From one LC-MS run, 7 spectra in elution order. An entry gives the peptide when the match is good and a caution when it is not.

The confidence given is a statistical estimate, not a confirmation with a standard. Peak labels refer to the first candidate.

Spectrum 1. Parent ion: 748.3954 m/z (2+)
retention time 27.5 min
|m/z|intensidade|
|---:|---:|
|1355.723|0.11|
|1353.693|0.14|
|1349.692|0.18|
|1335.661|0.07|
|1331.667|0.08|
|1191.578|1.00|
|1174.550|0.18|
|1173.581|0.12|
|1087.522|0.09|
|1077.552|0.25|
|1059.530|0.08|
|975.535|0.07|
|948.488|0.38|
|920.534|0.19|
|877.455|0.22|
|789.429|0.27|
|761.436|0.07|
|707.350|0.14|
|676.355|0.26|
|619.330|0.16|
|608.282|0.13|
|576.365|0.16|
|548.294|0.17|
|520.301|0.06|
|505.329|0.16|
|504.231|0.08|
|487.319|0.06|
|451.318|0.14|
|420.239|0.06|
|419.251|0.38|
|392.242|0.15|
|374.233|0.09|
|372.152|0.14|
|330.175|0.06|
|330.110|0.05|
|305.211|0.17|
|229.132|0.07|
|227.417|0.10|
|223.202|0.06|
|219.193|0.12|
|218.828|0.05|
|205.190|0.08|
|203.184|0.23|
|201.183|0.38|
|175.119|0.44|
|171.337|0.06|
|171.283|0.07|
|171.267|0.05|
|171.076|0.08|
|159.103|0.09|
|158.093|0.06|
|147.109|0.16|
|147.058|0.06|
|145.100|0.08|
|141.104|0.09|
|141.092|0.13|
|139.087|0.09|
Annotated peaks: 175.12 [y1 +R], 608.28 [y5], 707.35 [y6 +V], 877.46 [y8 +GI], 948.49 [y9 +A], 1077.55 [y10 +E], 419.25 [b1 +[+304.2054]-N], 548.29 [b2 +E], 619.33 [b3 +A], 676.36 [b4 +G], 789.43 [b5 +I], 975.54 [b7 +VS], 158.09 [y1-NH3], 229.13 [y2-NH3], 330.18 [y3-NH3], 504.23 [y4-NH3], 1059.53 [y10-H2O], 520.30 [a2], 305.21 [whole tag]
Sequence: [+304.2054]-NEAGIVSC[+71.0371]TAR (75%); something unlisted (25%)

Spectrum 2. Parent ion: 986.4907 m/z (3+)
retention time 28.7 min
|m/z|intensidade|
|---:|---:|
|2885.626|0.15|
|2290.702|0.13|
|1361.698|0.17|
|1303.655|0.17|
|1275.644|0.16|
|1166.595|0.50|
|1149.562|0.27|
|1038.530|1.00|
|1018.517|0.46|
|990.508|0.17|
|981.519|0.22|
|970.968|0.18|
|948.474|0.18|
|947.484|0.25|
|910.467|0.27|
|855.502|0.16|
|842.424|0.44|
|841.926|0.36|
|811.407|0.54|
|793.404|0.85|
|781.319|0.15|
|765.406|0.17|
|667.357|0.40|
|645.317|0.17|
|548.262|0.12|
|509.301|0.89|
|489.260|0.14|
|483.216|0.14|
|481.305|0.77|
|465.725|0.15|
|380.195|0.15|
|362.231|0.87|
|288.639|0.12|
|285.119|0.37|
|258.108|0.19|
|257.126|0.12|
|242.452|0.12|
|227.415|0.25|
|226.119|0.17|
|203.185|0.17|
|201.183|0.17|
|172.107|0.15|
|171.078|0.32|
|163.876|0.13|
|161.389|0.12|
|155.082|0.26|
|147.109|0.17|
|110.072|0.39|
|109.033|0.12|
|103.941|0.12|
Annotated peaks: 667.36 [y7], 811.41 [y9 +GS], 910.47 [y10 +V], 981.52 [y11 +A], 1038.53 [y12 +G], 1166.60 [y13 +Q], 1303.66 [y14 +H], 841.93 [y19++], 362.23 [b1 +[+304.2054]-G], 509.30 [b2 +F], 793.40 [b5 +P[+15.9949]GN], 947.48 [b7 +PG], 1018.52 [b8 +A], 1275.64 [b11 +P[+15.9949]GS], 1149.56 [y13-NH3], 481.31 [a2], 155.08 [int PG], 171.08 [int P[+15.9949]G], 226.12 [int PGA], 257.13 [int QGA], 258.11 [int P[+15.9949]GS], 285.12 [int P[+15.9949]GN], 380.20 [int PGPAG], 483.22 [int PGAP[+15.9949]GS], 110.07 [immonium H], 842.42 [y19++ isotope]
Sequence: [+304.2054]-GFP[+15.9949]GNPGAP[+15.9949]GSPGPAGHQGAVGSP[+15.9949]GPAGPR (35%); something unlisted (65%)

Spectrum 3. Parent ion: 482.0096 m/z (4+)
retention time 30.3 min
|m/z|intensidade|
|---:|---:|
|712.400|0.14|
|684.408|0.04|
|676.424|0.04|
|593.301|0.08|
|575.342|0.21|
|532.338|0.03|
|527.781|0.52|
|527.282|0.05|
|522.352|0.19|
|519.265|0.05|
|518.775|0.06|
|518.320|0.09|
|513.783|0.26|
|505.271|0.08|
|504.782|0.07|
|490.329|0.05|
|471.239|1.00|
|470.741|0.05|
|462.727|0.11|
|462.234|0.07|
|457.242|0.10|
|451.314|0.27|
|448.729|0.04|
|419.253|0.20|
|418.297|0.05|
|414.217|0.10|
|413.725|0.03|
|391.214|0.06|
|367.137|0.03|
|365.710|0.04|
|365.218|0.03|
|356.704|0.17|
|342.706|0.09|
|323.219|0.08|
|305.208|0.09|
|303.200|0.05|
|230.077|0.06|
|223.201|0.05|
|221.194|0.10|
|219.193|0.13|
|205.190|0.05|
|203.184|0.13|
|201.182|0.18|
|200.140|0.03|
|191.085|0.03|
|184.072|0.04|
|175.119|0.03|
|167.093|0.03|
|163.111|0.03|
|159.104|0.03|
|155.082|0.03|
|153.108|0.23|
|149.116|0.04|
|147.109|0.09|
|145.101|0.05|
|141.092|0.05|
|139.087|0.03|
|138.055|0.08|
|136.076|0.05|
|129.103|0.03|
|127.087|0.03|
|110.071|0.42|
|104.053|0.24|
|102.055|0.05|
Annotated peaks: 451.31 [y1 +K[+304.2054]], 522.35 [y2 +A], 419.25 [b1 +[+304.2054]-N], 518.32 [b2 +V], 575.34 [b3 +G], 712.40 [b4 +H], 356.70 [b4++], 413.73 [b5++ +N], 471.24 [b6++ +N[+0.9840]], 527.78 [b7++ +L], 593.30 [b8++ +M], 676.42 [y4-CH4SO], 462.23 [b6-H2O++], 462.73 [b6-NH3++], 518.78 [b7-H2O++], 519.27 [b7-NH3++], 490.33 [a2], 684.41 [a4], 230.08 [int NN[+0.9840]], 367.14 [int HNN[+0.9840]], 104.05 [immonium M], 110.07 [immonium H]
Sequence: [+304.2054]-NVGHNN[+0.9840]LMAM[+15.9949]AK[+304.2054] (55%); [+304.2054]-NVGHN[+0.9840]NLMAM[+15.9949]AK[+304.2054] (40%)
The peaks do not settle the modification site.

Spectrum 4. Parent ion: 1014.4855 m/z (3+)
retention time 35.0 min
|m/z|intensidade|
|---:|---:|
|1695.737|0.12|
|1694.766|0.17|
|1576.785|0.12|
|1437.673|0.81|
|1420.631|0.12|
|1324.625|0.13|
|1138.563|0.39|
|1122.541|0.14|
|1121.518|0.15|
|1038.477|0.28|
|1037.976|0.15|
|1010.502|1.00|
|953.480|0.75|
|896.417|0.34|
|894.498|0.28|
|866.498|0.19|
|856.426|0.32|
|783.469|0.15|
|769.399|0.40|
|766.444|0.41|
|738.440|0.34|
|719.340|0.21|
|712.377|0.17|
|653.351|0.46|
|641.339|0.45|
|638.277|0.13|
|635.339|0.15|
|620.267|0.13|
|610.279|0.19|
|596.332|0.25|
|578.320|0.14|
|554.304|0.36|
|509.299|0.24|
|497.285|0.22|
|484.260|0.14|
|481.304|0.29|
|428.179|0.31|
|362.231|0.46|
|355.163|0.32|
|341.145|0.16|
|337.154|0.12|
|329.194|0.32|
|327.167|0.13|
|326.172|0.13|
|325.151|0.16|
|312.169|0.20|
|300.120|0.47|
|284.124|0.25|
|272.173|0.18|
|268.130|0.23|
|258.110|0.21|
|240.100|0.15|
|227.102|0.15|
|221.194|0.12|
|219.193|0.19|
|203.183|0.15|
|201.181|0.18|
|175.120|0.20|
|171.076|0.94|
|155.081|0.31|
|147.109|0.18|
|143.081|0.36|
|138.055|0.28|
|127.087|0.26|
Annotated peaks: 175.12 [y1 +R], 272.17 [y2 +P], 329.19 [y3 +G], 497.29 [y5 +PA], 554.30 [y6 +G], 641.34 [y7 +S], 712.38 [y8 +A], 769.40 [y9 +G], 856.43 [y10 +S], 953.48 [y11 +P], 1010.50 [y12 +G], 1138.56 [y13 +Q], 1324.63 [y15 +GE], 1437.67 [y16 +P[+15.9949]], 719.34 [y16++], 1694.77 [y19 +P[+15.9949]GS], 362.23 [b1 +[+304.2054]-G], 509.30 [b2 +F], 596.33 [b3 +S], 653.35 [b4 +G], 766.44 [b5 +L], 894.50 [b6 +Q], 312.17 [y3-NH3], 1121.52 [y13-NH3], 1420.63 [y16-NH3], 578.32 [b3-H2O], 635.34 [b4-H2O], 481.30 [a2], 738.44 [a5], 127.09 [int GP-CO], 143.08 [int GP[+15.9949]-CO], 155.08 [int GP], 171.08 [int GP[+15.9949]], 227.10 [int P[+15.9949]P[+15.9949]], 240.10 [int EQ-H2O], 258.11 [int EQ], 284.12 [int GP[+15.9949]P[+15.9949]], 300.12 [int P[+15.9949]GE], 341.15 [int GP[+15.9949]P[+15.9949]G], 428.18 [int P[+15.9949]GEQ]
Sequence: [+304.2054]-GFSGLQGP[+15.9949]P[+15.9949]GP[+15.9949]P[+15.9949]GSP[+15.9949]GEQGPSGASGPAGPR (45%); something unlisted (55%)

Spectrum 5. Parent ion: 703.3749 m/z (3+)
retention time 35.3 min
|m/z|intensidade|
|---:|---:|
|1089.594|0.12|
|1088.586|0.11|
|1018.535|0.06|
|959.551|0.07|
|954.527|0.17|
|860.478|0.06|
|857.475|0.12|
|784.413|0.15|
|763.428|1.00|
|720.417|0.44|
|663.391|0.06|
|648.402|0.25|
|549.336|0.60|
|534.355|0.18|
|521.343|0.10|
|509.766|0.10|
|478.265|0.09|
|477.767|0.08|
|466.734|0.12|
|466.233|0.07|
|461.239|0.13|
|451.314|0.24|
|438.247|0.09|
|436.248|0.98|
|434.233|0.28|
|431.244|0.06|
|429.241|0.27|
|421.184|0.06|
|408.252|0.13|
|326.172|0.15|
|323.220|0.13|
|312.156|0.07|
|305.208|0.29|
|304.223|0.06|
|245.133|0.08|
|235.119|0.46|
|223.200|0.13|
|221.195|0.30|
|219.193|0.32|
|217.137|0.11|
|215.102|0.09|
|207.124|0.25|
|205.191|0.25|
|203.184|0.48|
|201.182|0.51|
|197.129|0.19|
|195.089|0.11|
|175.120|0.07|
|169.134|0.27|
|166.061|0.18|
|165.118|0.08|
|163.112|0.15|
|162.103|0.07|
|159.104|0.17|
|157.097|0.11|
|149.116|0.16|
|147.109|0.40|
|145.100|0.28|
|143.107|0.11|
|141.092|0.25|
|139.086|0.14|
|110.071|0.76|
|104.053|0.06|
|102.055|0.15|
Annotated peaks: 451.31 [y1 +K[+304.2054]], 784.41 [y4 +GEM[+15.9949]], 461.24 [y5++ +H], 1018.54 [y6 +P], 509.77 [y6++], 436.25 [b1 +[+304.2054]-M], 549.34 [b2 +I], 648.40 [b3 +V], 763.43 [b4 +D], 860.48 [b5 +P], 959.55 [b6 +V], 1088.59 [b7 +E], 534.36 [y2-CH4SO], 663.39 [y3-CH4SO], 720.42 [y4-CH4SO], 857.48 [y5-CH4SO], 429.24 [y5-CH4SO++], 954.53 [y6-CH4SO], 477.77 [y6-CH4SO++], 408.25 [a1], 521.34 [a2], 312.16 [int VDP], 102.06 [immonium E], 104.05 [immonium M], 110.07 [immonium H], 478.27 [y6-CH4SO++ isotope], 1089.59 [b7 isotope]
Sequence: [+304.2054]-MIVDPVEPHGEM[+15.9949]K[+304.2054] isolated at M+2 (99%)
Theoretical neutral mass: 2105.1111 Da
Matched intensity: 48%

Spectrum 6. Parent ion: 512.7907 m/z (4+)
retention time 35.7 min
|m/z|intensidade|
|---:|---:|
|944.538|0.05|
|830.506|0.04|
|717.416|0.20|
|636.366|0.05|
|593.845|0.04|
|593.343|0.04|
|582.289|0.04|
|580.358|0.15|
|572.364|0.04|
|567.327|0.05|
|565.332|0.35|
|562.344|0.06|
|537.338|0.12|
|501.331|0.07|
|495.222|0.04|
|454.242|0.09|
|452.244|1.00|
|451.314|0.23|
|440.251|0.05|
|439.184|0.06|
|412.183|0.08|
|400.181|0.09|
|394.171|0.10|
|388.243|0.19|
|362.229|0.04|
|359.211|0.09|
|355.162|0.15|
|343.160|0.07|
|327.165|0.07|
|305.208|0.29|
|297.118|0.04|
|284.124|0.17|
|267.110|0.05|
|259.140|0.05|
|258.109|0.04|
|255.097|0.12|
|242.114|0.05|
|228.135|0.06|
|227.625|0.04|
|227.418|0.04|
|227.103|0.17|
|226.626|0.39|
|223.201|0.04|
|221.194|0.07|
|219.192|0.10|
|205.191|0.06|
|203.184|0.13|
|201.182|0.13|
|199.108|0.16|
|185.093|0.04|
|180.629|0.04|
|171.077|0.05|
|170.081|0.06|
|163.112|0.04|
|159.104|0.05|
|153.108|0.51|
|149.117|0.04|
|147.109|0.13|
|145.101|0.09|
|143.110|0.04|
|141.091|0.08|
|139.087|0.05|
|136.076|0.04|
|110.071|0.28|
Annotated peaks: 451.31 [y1 +K[+304.2054]], 580.36 [y2 +E], 717.42 [y3 +H], 359.21 [y3++], 830.51 [y4 +I], 944.54 [y5 +N], 593.34 [y8++ +GAL], 452.24 [b1 +[+304.2054]-M[+15.9949]], 565.33 [b2 +L], 636.37 [b3 +A], 562.34 [y2-H2O], 501.33 [b2-CH4SO], 572.36 [b3-CH4SO], 537.34 [a2], 258.11 [int EGA], 284.12 [int PEG], 355.16 [int APEG], 582.29 [int PEGALN], 110.07 [immonium H], 305.21 [whole tag], 593.85 [y8++ isotope]
Sequence: [+304.2054]-M[+15.9949]LAPEGALNIHEK[+304.2054] isolated at M+1 (99%)
Theoretical neutral mass: 2046.1393 Da
Matched intensity: 47%

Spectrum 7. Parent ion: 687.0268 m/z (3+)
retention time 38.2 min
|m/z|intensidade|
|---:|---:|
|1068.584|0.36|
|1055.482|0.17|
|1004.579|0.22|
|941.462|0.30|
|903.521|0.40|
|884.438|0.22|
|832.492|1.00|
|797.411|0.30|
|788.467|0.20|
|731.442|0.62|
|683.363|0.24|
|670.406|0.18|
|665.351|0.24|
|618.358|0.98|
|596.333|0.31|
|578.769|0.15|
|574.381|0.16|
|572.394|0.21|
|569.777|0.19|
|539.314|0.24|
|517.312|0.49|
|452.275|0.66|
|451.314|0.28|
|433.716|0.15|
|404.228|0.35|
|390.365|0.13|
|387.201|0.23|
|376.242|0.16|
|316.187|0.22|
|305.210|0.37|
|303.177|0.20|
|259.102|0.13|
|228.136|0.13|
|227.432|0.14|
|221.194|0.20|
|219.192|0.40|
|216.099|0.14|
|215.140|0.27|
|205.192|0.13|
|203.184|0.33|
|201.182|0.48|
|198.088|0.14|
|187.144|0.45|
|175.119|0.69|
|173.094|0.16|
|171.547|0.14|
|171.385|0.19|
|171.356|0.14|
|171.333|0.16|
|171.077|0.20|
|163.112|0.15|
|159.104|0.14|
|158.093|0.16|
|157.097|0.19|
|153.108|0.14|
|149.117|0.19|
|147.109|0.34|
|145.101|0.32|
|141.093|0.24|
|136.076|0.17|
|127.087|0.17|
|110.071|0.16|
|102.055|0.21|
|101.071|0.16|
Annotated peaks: -
Sequence: no reliable match

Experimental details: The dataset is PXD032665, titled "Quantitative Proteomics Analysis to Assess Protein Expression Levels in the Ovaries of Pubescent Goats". The sample derives from Capra hircus. Sample conditions: strain: Anhui white goat; material: ovary; itraq mix: prepubertal and pubertal ovaries. The proteins were cleaved with trypsin. Source instrument: Q Exactive HF.